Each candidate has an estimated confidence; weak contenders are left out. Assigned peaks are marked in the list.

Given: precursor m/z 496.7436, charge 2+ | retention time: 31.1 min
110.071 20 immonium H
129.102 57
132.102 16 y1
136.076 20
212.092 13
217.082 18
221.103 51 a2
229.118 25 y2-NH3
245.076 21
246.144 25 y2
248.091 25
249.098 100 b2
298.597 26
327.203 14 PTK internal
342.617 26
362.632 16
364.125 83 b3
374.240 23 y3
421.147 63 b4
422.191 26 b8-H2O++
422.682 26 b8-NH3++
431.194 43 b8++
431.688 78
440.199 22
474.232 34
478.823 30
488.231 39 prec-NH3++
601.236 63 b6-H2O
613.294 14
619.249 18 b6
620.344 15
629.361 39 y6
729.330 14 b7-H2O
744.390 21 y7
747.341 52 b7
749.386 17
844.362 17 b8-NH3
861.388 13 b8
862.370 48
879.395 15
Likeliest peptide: (pyro)-QHDGPTKNL
Certainty: high
Modified residues: cyclisation to pyroglutamate on the N-terminus | Molecular formula: C42H65N13O15 | Theoretical neutral mass: 991.4723 Da | Explained intensity: 61% | Backbone bonds with an ion: 6 of 8 | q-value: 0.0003 | Taxon: Homo sapiens | Precursor neutral mass: 991.473 Da | Residues the ladder does not order: Q1-H2, P5-T6

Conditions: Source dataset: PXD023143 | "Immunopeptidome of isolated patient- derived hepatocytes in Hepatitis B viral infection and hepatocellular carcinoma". The analysed material came from Homo sapiens. Sample details: extract: HLA-I bound peptides (immunoprecipitation). No protease step here; the peptides were measured undigested. Acquisition details: instrument Orbitrap Fusion Lumos, fragmentation HCD.